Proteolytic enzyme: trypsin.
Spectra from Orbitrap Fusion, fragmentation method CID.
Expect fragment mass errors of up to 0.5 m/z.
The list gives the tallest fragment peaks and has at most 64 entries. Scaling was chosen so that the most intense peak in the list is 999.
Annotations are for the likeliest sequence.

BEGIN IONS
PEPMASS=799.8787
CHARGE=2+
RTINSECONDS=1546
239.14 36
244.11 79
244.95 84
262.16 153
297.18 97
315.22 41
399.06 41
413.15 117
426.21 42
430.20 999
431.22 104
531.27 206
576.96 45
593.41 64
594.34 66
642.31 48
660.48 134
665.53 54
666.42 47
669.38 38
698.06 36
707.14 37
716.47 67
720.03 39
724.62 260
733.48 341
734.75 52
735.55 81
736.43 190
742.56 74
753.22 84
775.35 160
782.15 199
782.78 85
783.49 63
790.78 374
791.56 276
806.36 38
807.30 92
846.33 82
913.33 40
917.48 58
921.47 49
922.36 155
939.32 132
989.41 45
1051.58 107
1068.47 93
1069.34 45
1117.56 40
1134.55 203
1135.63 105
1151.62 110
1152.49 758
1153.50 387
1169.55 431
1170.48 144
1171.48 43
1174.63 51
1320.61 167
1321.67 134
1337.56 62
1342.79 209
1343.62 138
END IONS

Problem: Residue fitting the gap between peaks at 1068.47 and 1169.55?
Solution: They sit 101.08 apart, and that matches threonine (T) (residue mass 101.05).

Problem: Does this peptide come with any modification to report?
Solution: No reportable modification.

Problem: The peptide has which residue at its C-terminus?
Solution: The residue is aspartate (D).

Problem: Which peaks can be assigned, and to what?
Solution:
239.14 → b2-H2O
244.11 → y2-H2O
262.16 → y2
315.22 → y3-H2O
413.15 → y4-NH3
430.20 → y4
431.22 → y4 13C
531.27 → y5
593.41 → b6-H2O
594.34 → b6-NH3
642.31 → y6-H2O
660.48 → y6 or b14-H2O^2
669.38 → b14^2
733.48 → b15^2
736.43 → b8-NH3
775.35 → y7
790.78 → p-H2O^2
806.36 → b9-H2O
846.33 → y8
917.48 → y9
921.47 → b10-H2O
922.36 → b10-NH3
1051.58 → b11-NH3
1068.47 → b11
1069.34 → b11 13C
1117.56 → y11
1151.62 → b12-H2O
1152.49 → b12-NH3
1153.50 → b12-NH3 13C
1169.55 → b12
1170.48 → b12 13C
1174.63 → y12
1320.61 → b14-NH3
1321.67 → b14-NH3 13C
1337.56 → b14
1342.79 → y14
1343.62 → y14 13C

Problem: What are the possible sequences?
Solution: QKPAGEAAADETPAQD
ID confidence: very high

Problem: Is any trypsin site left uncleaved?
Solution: Missed sites: 0.

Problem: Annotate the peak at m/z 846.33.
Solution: m/z: 846.33 | Ion: y8 | Description: the last 8 residues (ADETPAQD), charge 1+